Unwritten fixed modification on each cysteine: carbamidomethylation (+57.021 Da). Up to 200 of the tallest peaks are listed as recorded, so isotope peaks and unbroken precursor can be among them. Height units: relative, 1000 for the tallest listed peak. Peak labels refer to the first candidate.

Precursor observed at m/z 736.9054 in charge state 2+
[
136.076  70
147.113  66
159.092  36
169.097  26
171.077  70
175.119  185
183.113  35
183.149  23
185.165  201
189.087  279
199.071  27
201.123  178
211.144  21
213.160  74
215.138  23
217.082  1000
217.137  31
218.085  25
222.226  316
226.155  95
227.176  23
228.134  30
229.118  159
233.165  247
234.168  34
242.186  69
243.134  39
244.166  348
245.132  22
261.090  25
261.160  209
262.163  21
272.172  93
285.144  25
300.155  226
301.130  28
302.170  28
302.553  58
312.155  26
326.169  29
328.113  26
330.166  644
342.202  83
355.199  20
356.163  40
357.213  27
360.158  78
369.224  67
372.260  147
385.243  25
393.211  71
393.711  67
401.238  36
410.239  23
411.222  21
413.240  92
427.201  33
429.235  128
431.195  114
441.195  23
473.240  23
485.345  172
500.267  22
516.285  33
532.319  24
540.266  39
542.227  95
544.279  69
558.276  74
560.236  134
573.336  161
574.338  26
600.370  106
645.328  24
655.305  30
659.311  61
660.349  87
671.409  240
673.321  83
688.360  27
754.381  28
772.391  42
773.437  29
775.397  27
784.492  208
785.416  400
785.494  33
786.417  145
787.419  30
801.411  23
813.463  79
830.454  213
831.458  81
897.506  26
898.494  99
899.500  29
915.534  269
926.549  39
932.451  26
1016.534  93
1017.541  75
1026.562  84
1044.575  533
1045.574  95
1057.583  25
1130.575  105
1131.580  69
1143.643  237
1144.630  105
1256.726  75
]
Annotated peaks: 147.11 y1 +K, 244.17 y2 +P, 372.26 y3 +K, 485.35 y4 +L, 600.37 y5 +D, 671.41 y6 +A, 784.49 y7 +L, 915.53 y8 +M, 1044.58 y9 +E, 1143.64 y10 +V, 1256.73 y11 +L, 217.08 b2 +SE, 330.17 b3 +L, 429.24 b4 +V, 558.28 b5 +E, 226.16 y2-H2O, 1026.56 y9-H2O, 199.07 b2-H2O, 312.16 b3-H2O, 411.22 b4-H2O, 540.27 b5-H2O, 189.09 a2, 302.17 a3, 401.24 a4, 185.17 LV-CO internal, 201.12 VE-CO internal, 213.16 LV internal, 215.14 EL-CO internal, 217.14 ML-CO internal, 229.12 VE internal, 242.19 LK internal, 243.13 EL internal, 245.13 ML internal, 261.09 EM internal, 300.16 LAD internal, 342.20 ELV internal, 357.21 DLK internal, 360.16 VEM internal, 413.24 LADL internal, 431.20 MLAD internal, 473.24 LVEM internal, 218.09 b2 isotope, 785.49 y7 isotope, 1045.57 y9 isotope
Suggested sequence: SELVEMLADLKPK
Chance of being right: 99%
Modifications: none; Chemical formula: C65H113N15O21S; Calculated monoisotopic mass: 1471.7956 Da; Mass error: +0.4 ppm; Explained intensity: 58%; Cleavages seen: 11 of 12; Residues the ladder does not order: S1-E2

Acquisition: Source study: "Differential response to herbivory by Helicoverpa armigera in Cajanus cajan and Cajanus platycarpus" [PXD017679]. The sample was prepared from Cajanus cajan. The sample was digested using trypsin. Instrument used: Q Exactive HF.